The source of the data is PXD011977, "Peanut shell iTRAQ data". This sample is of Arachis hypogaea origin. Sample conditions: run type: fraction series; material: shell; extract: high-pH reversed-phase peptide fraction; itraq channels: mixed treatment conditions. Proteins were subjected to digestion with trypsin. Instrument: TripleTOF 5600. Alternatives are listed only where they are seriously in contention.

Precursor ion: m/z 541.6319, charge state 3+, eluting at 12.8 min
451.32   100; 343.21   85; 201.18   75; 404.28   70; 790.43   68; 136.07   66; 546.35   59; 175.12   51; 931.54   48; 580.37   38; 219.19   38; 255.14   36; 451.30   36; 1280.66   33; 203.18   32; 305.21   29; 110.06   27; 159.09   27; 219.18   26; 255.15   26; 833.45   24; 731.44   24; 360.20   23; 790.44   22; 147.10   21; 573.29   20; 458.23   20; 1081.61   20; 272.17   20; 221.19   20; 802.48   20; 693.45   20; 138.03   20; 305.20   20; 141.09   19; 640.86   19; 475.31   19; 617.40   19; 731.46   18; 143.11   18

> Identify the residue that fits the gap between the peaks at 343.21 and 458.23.
Gap: 115.02 | Match: aspartate (D) | Residue mass: 115.03

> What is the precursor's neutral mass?
1621.874 Da, from (m/z − 1.00728) × 3.

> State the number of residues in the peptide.
Residues: 11.

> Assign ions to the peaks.
y1 = 175.12; y2 = 272.17; whole tag = 305.21; y3 = 343.21; b1 = 404.28; y4 = 458.23; b4 = 790.44; y7 = 833.45; b8 = 1280.66

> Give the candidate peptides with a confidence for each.
(itraq8)-VRDDVYIDAPR
ID confidence: near certain
Also possible: -